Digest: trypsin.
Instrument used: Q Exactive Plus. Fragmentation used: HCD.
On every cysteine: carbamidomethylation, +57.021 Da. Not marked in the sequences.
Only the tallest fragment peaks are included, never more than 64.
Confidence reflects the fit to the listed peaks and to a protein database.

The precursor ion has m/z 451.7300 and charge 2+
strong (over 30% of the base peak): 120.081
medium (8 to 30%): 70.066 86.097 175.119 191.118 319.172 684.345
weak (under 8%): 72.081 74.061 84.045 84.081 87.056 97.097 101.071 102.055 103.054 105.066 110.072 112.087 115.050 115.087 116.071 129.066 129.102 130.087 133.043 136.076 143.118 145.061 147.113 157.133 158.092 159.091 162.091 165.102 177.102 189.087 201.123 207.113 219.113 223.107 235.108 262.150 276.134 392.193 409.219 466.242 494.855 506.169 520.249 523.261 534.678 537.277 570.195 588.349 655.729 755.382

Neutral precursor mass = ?
901.445 Da [(m/z − 1.00728) × 2].

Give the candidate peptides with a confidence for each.
1. FAFQYAR (0.95)

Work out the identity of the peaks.
175.119 (y1); 409.219 (y3); 537.277 (y4); 684.345 (y5); 755.382 (y6); 219.113 (b2); 158.092 (y1-17); 392.193 (y3-17); 520.249 (y4-17); 191.118 (a2); 207.113 (int(YA-28)); 235.108 (int(YA)); 276.134 (int(FQ)); 84.045 (imm(Q-17)); 101.071 (imm(Q)); 112.087 (imm(R-17)); 120.081 (imm(F)); 136.076 (imm(Y))